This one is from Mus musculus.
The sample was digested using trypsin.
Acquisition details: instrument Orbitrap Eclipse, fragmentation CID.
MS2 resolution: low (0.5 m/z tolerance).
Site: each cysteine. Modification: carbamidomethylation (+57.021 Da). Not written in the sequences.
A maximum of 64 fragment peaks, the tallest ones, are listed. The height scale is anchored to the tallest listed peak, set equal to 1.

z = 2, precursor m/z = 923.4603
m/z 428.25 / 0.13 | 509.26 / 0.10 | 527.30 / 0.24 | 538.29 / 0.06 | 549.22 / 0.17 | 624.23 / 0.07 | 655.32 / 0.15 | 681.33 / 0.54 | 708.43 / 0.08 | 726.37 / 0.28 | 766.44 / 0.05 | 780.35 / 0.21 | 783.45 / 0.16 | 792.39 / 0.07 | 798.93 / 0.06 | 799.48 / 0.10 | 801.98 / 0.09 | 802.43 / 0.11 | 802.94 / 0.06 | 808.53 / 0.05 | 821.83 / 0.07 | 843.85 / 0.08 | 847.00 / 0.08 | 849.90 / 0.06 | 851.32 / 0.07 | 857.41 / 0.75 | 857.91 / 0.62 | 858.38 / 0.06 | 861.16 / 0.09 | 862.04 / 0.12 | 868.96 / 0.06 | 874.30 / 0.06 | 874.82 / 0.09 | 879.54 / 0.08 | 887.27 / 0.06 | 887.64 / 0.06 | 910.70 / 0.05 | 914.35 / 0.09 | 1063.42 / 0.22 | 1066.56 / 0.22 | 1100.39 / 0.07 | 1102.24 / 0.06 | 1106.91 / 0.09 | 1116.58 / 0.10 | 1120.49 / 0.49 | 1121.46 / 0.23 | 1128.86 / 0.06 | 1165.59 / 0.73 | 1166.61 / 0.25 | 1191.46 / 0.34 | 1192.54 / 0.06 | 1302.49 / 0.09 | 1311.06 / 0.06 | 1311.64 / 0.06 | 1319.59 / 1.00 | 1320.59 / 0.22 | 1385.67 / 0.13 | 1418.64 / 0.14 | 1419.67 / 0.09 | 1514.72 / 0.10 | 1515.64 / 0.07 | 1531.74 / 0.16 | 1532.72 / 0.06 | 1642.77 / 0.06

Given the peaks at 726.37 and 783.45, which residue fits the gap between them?
Here the gap is 57.08, a match for glycine (G) with its residue mass of 57.02.

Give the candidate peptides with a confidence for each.
* AGSVLVQAGPWVGYEQAN [very strong, 99%]

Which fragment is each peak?
m/z 624.23: y5
m/z 681.33: y6 +G
m/z 780.35: y7 +V
m/z 1063.42: y9 +PW
m/z 1120.49: y10 +G
m/z 1191.46: y11 +A
m/z 1319.59: y12 +Q
m/z 1418.64: y13 +V
m/z 1531.74: y14 +L
m/z 428.25: b5
m/z 527.30: b6 +V
m/z 655.32: b7 +Q
m/z 726.37: b8 +A
m/z 783.45: b9 +G
m/z 1066.56: b11 +PW
m/z 1165.59: b12 +V
m/z 1385.67: b14 +GY
m/z 1514.72: b15 +E
m/z 1642.77: b16 +Q
m/z 1302.49: y12-NH3
m/z 509.26: b6-H2O
m/z 708.43: b8-H2O
m/z 766.44: b9-NH3
m/z 914.35: prec-H2O++
m/z 1121.46: y10 isotope
m/z 1166.61: b12 isotope
m/z 1192.54: y11 isotope
m/z 1320.59: y12 isotope
m/z 1419.67: y13 isotope
m/z 1515.64: b15 isotope
m/z 1532.72: y14 isotope